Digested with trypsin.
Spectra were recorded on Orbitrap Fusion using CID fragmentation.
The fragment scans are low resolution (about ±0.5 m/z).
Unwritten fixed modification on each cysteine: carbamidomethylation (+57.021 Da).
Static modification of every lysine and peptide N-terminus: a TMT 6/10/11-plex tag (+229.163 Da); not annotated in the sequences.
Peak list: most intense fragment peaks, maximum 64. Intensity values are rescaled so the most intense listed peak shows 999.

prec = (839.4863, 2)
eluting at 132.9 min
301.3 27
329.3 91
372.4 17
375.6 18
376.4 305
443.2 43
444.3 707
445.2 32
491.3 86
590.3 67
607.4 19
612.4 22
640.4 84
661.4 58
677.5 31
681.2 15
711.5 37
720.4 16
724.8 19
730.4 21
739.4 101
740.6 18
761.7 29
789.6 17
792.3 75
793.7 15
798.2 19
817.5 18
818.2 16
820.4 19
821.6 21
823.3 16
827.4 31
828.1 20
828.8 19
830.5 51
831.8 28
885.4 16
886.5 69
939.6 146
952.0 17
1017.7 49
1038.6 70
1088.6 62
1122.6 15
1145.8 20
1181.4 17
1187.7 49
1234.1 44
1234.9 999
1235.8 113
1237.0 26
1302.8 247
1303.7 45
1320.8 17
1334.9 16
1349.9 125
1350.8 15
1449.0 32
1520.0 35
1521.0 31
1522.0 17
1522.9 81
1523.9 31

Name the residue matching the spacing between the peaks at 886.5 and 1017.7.
Taking the difference yields 131.2, in agreement with methionine (M), residue mass 131.0.

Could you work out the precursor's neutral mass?
In daltons, 1676.958, from (m/z − 1.00728) × 2.

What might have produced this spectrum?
{"VDPVVFMAVDK": "secure"}

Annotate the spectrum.
301.3 [a1]; 329.3 [b1]; 376.4 [y1]; 444.3 [b2]; 445.2 [b2 M+1]; 491.3 [y2]; 590.3 [y3]; 612.4 [a4]; 640.4 [b4]; 661.4 [y4]; 711.5 [a5]; 739.4 [b5]; 740.6 [b5 M+1]; 792.3 [y5]; 830.5 [parent-18^2]; 886.5 [b6]; 939.6 [y6]; 1017.7 [b7]; 1038.6 [y7]; 1088.6 [b8]; 1187.7 [b9]; 1234.9 [y9]; 1235.8 [y9 M+1]; 1302.8 [b10]; 1303.7 [b10 M+1]; 1349.9 [y10]; 1350.8 [y10 M+1]

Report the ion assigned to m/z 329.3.
That peak, m/z 329.3, is b1: the first residue (V), charge 1+.